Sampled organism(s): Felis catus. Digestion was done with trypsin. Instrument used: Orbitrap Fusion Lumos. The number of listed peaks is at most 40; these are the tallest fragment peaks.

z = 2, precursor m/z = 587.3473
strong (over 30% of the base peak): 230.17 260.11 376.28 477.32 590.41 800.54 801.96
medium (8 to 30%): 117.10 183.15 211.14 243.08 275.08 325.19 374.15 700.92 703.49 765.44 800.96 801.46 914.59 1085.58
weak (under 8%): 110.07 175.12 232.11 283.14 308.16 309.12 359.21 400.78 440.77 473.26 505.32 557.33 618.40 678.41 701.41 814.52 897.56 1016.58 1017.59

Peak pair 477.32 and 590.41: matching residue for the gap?
Taking the difference yields 113.09, in agreement with leucine or isoleucine (L/I), residue mass 113.08.

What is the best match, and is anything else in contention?
#1 VC[+57.0215]NPIITK[+229.1629] (99%)

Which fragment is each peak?
m/z 183.15: PI-CO internal
m/z 211.14: PI internal
m/z 230.17: tag ion
m/z 232.11: a2
m/z 260.11: b2
m/z 275.08: C[+57.0215]N internal
m/z 325.19: NPI internal
m/z 374.15: b3
m/z 376.28: y1
m/z 400.78: y5²⁺
m/z 477.32: y2
m/z 590.41: y3
m/z 703.49: y4
m/z 800.54: y5
m/z 897.56: y6-NH3
m/z 914.59: y6